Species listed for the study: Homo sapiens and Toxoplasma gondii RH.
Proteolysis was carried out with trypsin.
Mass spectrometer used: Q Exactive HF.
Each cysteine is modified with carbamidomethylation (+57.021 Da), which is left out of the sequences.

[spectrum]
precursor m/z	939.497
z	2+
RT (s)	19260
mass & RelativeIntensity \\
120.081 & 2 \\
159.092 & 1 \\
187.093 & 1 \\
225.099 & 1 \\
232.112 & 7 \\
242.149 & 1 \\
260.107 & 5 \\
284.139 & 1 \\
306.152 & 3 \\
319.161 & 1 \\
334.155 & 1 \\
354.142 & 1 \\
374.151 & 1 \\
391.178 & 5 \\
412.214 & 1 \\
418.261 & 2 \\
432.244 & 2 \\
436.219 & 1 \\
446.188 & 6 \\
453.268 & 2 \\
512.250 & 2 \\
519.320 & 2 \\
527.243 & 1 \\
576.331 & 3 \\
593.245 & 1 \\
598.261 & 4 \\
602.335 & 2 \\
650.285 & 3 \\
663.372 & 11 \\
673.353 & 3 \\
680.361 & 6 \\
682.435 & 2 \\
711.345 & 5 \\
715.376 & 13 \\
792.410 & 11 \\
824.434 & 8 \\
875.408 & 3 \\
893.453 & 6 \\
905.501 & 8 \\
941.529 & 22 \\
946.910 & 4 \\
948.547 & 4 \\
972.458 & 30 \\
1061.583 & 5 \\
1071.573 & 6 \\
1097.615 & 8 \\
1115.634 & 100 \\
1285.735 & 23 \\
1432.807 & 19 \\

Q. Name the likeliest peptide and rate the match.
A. CVWFGLPLLESGTLGTK
Chance of being right: 0.99
Competing matches: none

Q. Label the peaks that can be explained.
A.
y4: 418.261
y5: 519.320
y6: 576.331
y7: 663.372
y8: 792.410
y9: 905.501
y11: 1115.634
y13: 1285.735
y14: 1432.807
b2: 260.107
b3: 446.188
b4: 593.245
b5: 650.285
y11-H2O: 1097.615
a2: 232.112
int. WF: 334.155
int. WFG: 391.178
imm. F: 120.081
imm. W: 159.092

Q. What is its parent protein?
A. E1 ubiquitin-activating enzyme (TGVEG_290290, V4ZP46, Toxoplasma gondii), residues 590 to 606 (other genes whose proteins hold it: 1).

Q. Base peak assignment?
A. m/z 1115.634, ion y11, the last 11 residues (PLLESGTLGTK), charge 1+.

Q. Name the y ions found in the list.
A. y4, y5, y6, y7, y8, y9, y11, y13 and y14.